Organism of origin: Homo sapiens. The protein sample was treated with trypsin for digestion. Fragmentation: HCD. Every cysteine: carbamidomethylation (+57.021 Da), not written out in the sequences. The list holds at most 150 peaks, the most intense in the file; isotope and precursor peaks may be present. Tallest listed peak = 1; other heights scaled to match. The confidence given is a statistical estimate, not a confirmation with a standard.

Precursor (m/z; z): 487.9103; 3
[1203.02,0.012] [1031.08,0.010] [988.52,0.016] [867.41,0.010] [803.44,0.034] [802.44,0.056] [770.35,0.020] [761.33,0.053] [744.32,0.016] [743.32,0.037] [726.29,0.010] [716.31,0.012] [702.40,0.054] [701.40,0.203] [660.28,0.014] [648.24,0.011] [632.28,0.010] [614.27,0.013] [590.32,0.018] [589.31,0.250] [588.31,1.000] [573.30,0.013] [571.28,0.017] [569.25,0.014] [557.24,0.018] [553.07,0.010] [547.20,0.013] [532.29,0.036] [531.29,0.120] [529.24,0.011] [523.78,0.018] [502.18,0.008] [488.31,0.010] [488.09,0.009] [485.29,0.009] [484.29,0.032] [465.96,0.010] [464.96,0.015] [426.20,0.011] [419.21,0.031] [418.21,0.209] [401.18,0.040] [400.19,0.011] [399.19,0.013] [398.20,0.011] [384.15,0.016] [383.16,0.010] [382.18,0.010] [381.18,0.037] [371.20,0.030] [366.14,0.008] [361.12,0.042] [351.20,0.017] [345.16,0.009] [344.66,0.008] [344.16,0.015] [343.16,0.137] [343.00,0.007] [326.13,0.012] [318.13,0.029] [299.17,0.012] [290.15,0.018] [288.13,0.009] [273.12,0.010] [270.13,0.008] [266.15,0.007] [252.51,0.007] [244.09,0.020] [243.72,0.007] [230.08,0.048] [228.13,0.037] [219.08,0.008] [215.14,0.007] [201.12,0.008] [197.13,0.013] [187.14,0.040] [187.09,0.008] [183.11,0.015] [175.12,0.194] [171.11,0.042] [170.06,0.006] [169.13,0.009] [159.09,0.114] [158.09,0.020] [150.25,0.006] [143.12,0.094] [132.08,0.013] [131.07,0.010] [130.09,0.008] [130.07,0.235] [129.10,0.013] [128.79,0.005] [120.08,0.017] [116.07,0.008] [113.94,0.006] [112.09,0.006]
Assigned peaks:
175.12  y1
290.15  y2
418.21  y3
531.29  y4
266.15  y4++
588.31  y5
701.40  y6
351.20  y6++
802.44  y7
988.52  y8
228.13  b2
343.16  b3
660.28  b5
761.33  b6
158.09  y1-NH3
273.12  y2-NH3
400.19  y3-H2O
401.18  y3-NH3
571.28  y5-NH3
326.13  b3-NH3
743.32  b6-H2O
143.12  int(IG-CO)
171.11  int(IG)
187.14  int(TI-CO)
197.13  int(TI-H2O)
215.14  int(TI)
230.08  int(ND)
244.09  int(QD)
270.13  int(WT-H2O)
288.13  int(WT)
299.17  int(GLQ)
318.13  int(MW)
361.12  int(NDM)
547.20  int(NDMW)
112.09  imm(R-NH3)
159.09  imm(W)
344.16  b3 isotope
419.21  y3 isotope
532.29  y4 isotope
589.31  y5 isotope
590.32  y5 2nd isotope
702.40  y6 isotope
744.32  b6-H2O isotope
803.44  y7 isotope
Assignment: LNDMWTIGLQDR, 99%
Mods: none
Error: +0.6 ppm
Matched intensity: 79%
Bonds covered: 10 of 11
Protein's organism: Homo sapiens
Order not fixed by the main ion series: L1-N2